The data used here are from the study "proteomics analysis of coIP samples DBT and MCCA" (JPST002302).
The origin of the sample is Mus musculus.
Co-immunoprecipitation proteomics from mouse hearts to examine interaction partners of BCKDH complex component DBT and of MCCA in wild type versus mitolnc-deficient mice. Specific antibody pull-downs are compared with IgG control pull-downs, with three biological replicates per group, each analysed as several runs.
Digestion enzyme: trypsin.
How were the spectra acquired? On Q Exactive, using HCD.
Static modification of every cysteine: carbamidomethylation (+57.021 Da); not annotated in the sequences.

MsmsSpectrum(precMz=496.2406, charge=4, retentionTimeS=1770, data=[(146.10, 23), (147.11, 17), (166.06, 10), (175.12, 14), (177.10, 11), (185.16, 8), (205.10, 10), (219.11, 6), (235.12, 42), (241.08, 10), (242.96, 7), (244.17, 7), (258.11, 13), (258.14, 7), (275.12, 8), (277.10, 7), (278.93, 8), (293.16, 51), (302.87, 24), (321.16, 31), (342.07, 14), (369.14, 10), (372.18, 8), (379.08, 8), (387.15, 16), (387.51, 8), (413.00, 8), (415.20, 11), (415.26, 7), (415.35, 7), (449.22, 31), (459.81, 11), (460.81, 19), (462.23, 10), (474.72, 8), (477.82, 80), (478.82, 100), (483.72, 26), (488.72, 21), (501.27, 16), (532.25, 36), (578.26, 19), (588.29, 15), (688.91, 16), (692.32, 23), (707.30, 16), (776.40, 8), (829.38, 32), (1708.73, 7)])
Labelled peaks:
y1: 147.11
y3: 462.23
y5: 692.32
y6: 829.38
y6++: 415.20
y7++: 483.72
y8++: 532.25
b2: 321.16
b3: 449.22
b4: 578.26
b5: 707.30
y2-H2O: 258.14
y7-H2O++: 474.72
a1: 146.10
a2: 293.16
int(QEE-H2O): 369.14
int(PHH): 372.18
int(QEE): 387.15
Assignment: (+26.02)-FFQEEVIPHHTEWEK (high)
PTMs: an acetaldehyde adduct on the N-terminus | Theoretical neutral mass: 1980.9370 Da | Matched intensity: 41% | Bonds covered: 10 of 14 | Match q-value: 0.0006 | Protein match: Long-chain specific acyl-CoA dehydrogenase, mitochondrial (Acadl, P51174) | Position in protein: 67-81 | Observed mass: 1980.933 Da